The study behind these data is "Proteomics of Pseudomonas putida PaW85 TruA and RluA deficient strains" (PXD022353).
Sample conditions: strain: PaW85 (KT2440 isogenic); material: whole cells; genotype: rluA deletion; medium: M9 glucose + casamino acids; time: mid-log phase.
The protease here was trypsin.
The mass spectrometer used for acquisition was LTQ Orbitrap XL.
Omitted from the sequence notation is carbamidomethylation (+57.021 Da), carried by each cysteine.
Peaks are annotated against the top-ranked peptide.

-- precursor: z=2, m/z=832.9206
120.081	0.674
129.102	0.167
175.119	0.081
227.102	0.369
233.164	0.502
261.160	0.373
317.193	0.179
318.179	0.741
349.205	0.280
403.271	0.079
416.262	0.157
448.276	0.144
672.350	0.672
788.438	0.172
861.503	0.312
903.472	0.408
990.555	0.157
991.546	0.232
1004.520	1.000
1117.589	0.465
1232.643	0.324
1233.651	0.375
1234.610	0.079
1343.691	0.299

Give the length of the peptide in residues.
A total of 15 residues.

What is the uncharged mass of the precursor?
From (m/z − 1.00728) × 2 we get 1663.827 Da.

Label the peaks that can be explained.
imm(F) 120.081, y1 175.119, internal PE 227.102, y3 317.193, y4 416.262, y12++ 672.350, y7 788.438, y8 903.472, y9 1004.520, y10 1117.589, y12 1343.691

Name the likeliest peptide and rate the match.
FSSPELTDCLVVAAR [0.99]

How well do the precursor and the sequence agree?
The calculated m/z equals 832.9193; accordingly, the error equals +1.6 ppm.